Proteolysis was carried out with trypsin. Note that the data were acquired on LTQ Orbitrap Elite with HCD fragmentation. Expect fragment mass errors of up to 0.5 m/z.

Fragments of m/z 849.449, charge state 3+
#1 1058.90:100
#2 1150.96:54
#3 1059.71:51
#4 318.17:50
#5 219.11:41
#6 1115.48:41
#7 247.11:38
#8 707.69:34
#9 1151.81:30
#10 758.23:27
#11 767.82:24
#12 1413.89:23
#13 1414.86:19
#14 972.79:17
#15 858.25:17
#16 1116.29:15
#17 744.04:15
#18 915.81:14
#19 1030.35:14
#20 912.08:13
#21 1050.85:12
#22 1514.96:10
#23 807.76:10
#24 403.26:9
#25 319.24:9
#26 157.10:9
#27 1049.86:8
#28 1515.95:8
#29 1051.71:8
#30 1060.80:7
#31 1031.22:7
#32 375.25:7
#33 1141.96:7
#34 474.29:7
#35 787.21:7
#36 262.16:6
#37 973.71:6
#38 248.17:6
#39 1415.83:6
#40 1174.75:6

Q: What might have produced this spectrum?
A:
1. FVALGDNDTVTPAADGKSVTIVLDK (prob. 0.99)

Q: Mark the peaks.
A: {"219.11": "a2", "247.11": "b2", "262.16": "y2", "318.17": "b3", "375.25": "y3", "403.26": "a4", "474.29": "y4", "707.69": "y14^2+", "744.04": "y22^3+", "758.23": "y15^2+", "767.82": "y23^3+", "807.76": "y16^2+", "858.25": "y17^2+", "915.81": "y18^2+", "972.79": "y19^2+", "1030.35": "y20^2+", "1049.86": "y21-H2O^2+", "1058.90": "y21^2+", "1115.48": "y22^2+", "1150.96": "y23^2+", "1174.75": "y11", "1413.89": "y14", "1414.86": "y14 isotope", "1514.96": "y15", "1515.95": "y15 isotope"}

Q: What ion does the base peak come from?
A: Ion: y21^2+. m/z: 1058.90. Corresponds to the last 21 residues (GDNDTVTPAADGKSVTIVLDK), charge 2+.